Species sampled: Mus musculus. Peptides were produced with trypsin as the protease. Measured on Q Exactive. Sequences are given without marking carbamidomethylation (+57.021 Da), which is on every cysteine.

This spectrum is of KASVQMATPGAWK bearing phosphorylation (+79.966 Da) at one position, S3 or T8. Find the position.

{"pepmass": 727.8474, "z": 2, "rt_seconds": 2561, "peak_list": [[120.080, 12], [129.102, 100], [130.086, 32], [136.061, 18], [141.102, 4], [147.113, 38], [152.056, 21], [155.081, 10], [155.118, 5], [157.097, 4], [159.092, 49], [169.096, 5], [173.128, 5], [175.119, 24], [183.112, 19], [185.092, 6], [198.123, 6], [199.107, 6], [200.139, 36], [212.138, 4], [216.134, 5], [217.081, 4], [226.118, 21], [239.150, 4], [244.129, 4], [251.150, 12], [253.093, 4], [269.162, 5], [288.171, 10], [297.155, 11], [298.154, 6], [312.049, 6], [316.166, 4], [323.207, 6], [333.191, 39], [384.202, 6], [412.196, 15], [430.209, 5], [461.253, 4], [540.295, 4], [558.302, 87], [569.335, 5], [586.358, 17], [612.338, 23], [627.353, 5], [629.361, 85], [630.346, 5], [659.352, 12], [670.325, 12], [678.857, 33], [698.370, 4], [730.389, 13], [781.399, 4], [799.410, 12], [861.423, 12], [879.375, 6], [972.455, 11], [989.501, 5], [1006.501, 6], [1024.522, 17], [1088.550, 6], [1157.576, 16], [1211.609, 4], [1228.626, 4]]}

Site assignment: S3 (KAS(ph)VQMATPGAWK). S3 fits y6 at 659.352, y7 at 730.389 and y8 at 861.423; the alternative, T8, fails to.

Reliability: secure
Assignments: 129.102 [y1-18] | 130.086 [y1-17] | 147.113 [y1] | 155.081 [int PG] | 159.092 [imm. W] | 183.112 [b2-17] | 199.107 [int TP] | 200.139 [b2] | 226.118 [int PGA] | 269.162 [b3-98] | 316.166 [y2-17] | 333.191 [y2] | 412.196 [int PGAW] | 430.209 [int VQMA] | 461.253 [y4] | 558.302 [y5] | 659.352 [y6] | 678.857 [precursor-98^2] | 698.370 [b7-98] | 730.389 [y7] | 799.410 [b8-98] | 861.423 [y8] | 879.375 [b8-18] | 972.455 [y9-17] | 989.501 [y9] | 1024.522 [b11-98] | 1088.550 [y10] | 1157.576 [y11-98] | 1228.626 [y12-98]